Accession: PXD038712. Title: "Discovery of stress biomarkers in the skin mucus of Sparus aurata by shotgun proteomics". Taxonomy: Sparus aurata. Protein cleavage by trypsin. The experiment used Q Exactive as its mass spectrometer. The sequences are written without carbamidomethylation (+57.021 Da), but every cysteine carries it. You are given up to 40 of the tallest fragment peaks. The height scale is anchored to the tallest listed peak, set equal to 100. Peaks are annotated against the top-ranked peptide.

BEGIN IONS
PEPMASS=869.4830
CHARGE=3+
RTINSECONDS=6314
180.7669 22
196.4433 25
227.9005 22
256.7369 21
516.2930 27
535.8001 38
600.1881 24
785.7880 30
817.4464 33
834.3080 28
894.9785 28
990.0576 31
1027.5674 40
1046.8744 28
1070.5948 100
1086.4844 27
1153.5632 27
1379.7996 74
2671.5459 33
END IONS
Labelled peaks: 817.4464 -> y7, 1070.5948 -> y10, 535.8001 -> y10^2+, 1379.7996 -> y13, 990.0576 -> y19-NH3^2+, 516.2930 -> internal PPAHL
Interpretation: NSPIAQTPPAHLPVIPGVTSQNVLR - 60%
Measured neutral mass: 2605.427 Da